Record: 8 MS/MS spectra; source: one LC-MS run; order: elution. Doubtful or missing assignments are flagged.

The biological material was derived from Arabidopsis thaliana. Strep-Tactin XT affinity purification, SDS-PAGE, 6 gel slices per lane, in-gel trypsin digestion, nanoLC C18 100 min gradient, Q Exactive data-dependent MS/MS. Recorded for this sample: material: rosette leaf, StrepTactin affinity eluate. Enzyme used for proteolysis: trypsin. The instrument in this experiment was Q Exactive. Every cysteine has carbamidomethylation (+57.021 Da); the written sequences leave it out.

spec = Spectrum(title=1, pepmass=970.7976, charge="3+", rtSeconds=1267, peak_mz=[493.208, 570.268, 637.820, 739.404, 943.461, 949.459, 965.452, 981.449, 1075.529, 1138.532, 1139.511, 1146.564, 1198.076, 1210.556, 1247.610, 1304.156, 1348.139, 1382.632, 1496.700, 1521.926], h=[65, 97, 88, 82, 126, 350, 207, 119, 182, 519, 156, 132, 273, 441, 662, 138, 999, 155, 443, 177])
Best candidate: SQAETGEIKGHYLNATAGTCEEM[Oxidation]IKR
Confidence in the match: tentative, 45%
Not ruled out: SQAETGEIKGHYLNATAGTCEEM[Oxidation]LKR - tentative, 45%
Mass alone cannot separate the I and L versions.
Assignments for the leading candidate:
* 570.268 = y9 2+
* 949.459 = parent-CH4SO 3+
* 965.452 = b19 2+
* 981.449 = y7
* 1138.532 = b11
* 1139.511 = y9
* 1210.556 = y10
* 1348.139 = y24 2+
* 1382.632 = y12
* 1496.700 = y13

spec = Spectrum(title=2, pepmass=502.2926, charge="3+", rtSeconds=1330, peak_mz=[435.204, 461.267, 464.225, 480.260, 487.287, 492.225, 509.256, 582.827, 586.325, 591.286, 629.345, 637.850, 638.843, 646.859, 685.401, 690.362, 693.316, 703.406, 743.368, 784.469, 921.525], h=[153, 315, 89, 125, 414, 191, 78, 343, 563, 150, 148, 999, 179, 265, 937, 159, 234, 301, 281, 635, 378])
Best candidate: VLQSGVHVVVGTPGR
Confidence in the match: confident, 99%
Precursor error: +2.5 ppm; Matched intensity: 68%; Bond coverage: 7 of 14; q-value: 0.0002; Order taken from the database: S4-V6, V10-R15
Assignments:
* 461.267 = y9 2+
* 582.827 = y12 2+
* 586.325 = y6
* 637.850 = y13-H2O 2+
* 646.859 = y13 2+
* 685.401 = y7
* 703.406 = y14 2+
* 784.469 = y8
* 921.525 = y9

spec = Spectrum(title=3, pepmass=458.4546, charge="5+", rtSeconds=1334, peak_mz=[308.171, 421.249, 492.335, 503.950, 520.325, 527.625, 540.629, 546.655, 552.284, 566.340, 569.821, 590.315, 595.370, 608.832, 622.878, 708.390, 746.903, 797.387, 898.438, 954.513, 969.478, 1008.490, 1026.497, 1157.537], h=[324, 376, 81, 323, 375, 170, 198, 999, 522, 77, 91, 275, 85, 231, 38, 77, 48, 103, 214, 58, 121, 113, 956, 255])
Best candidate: AHVIVMGATNRPNSIDPALRR
Confidence in the match: fairly confident, 90%
Precursor error: +1.5 ppm; Matched intensity: 35%; Bond coverage: 6 of 20; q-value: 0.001; Order taken from the database: A1-V3, M6-G7, T9-R11, P12-R21
Assignments:
* 308.171 = b3
* 421.249 = b4
* 503.950 = y13 3+
* 520.325 = b5
* 527.625 = y14 3+
* 569.821 = y10 2+
* 590.315 = y16 3+
* 595.370 = y5-NH3
* 708.390 = b7
* 746.903 = y13-NH3 2+

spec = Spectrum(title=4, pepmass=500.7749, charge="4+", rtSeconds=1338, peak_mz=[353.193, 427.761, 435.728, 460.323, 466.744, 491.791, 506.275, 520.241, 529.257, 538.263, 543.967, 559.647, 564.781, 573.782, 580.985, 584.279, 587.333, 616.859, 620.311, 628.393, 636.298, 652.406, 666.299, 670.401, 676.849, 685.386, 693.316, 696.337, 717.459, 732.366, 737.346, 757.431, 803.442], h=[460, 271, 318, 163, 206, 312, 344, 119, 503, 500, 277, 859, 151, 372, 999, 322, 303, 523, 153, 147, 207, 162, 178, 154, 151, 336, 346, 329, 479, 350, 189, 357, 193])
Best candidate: EIQIM[Oxidation]HHLAGHGSIVTIK
Confidence in the match: fairly confident, 90%
Precursor error: +1.6 ppm; Matched intensity: 29%; Bond coverage: 7 of 17; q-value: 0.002; Order taken from the database: E1-Q3, H7-L8, A9-G10, G12-K18
Assignments:
* 427.761 = y8 2+
* 491.791 = y10 2+
* 506.275 = y14 3+
* 543.967 = y15 3+
* 564.781 = b10-H2O 2+
* 573.782 = b10 2+
* 616.859 = y12 2+
* 685.386 = y13 2+
* 717.459 = y7

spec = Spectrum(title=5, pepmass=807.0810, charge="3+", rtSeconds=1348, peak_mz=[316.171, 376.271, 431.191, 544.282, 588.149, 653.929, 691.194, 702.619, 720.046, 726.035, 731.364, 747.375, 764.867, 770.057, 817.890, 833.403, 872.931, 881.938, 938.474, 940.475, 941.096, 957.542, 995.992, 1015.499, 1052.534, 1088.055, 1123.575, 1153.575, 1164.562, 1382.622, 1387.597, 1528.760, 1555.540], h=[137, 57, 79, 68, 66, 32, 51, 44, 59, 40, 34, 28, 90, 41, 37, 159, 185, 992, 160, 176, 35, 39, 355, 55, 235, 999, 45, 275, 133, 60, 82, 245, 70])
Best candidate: IMALDLPHGGHLSHGYQTDTKK
Confidence in the match: fairly confident, 90%
Precursor error: +4.0 ppm; Matched intensity: 80%; Bond coverage: 10 of 21; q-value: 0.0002; Order taken from the database: G9-L12, S13-H14, G15-K22
Assignments:
* 316.171 = b3
* 544.282 = b5
* 833.403 = y15 2+
* 872.931 = y16-H2O 2+
* 881.938 = y16 2+
* 938.474 = y17 2+
* 940.475 = y8
* 995.992 = y18 2+
* 1052.534 = y19 2+
* 1088.055 = y20 2+
* 1153.575 = y21 2+
* 1164.562 = y10
* 1528.760 = y14

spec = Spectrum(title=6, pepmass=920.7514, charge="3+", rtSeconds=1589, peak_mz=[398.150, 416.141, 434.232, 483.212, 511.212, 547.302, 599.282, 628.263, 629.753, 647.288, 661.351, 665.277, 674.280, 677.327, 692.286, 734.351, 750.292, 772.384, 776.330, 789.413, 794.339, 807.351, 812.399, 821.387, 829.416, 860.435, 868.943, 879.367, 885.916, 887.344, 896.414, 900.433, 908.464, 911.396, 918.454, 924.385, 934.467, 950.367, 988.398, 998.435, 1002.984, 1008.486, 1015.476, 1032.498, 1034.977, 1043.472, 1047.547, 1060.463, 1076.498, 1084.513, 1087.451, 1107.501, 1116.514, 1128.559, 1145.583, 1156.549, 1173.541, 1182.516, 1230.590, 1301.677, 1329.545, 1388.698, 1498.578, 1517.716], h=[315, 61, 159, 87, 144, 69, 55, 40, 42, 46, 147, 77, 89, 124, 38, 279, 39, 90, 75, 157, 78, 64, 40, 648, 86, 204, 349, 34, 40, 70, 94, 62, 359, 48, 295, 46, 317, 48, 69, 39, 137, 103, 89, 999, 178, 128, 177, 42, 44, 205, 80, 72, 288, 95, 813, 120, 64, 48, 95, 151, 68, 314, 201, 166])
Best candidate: EGNDLYM[Oxidation]EM[Oxidation]KESGVINEQNLAESK
Confidence in the match: tentative, 50%
Not ruled out: EGNDLYM[Oxidation]EM[Oxidation]KESGVINEQNIAESK - tentative, 50%
Mass alone cannot separate the I and L versions.
Assignments for the leading candidate:
* 416.141 = b4
* 434.232 = y4
* 511.212 = b5-H2O
* 547.302 = y5
* 661.351 = y6
* 674.280 = b6-H2O
* 692.286 = b6
* 750.292 = b13-NH3 2+
* 772.384 = y7-NH3
* 789.413 = y7
* 900.433 = y8-H2O
* 918.454 = y8
* 950.367 = b8-H2O
* 1002.984 = y18-CH4SO 2+
* 1015.476 = y9-NH3
* 1032.498 = y9
* 1034.977 = y18 2+
* 1084.513 = y19-CH4SO 2+
* 1107.501 = y19-H2O 2+
* 1116.514 = y19 2+
* 1128.559 = y10-NH3
* 1145.583 = y10
* 1230.590 = y21 2+
* 1301.677 = y12
* 1388.698 = y13
* 1498.578 = b13-H2O
* 1517.716 = y14

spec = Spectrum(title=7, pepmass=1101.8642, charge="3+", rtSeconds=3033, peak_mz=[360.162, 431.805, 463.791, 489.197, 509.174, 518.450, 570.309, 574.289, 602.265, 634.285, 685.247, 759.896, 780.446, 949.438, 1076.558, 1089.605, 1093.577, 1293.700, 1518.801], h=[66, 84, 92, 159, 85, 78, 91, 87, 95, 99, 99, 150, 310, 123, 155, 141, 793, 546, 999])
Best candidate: DAYPFDEIIYCNIGNPQSLGQQPITFFR
Confidence in the match: tentative, 60%
Assignments:
* 489.197 = PFDE internal
* 570.309 = y4
* 759.896 = y13 2+
* 780.446 = y6
* 1076.558 = y9-NH3
* 1093.577 = y9
* 1293.700 = y11
* 1518.801 = y13

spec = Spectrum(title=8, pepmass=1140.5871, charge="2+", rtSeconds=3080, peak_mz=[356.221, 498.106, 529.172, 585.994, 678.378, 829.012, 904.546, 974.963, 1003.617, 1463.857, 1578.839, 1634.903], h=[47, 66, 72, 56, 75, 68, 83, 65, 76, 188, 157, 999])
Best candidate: SQDSEVGDGTTTVVLLAAEFLK
Confidence in the match: tentative, 60%
Assignments:
* 678.378 = y6
* 904.546 = y8
* 1003.617 = y9
* 1634.903 = y16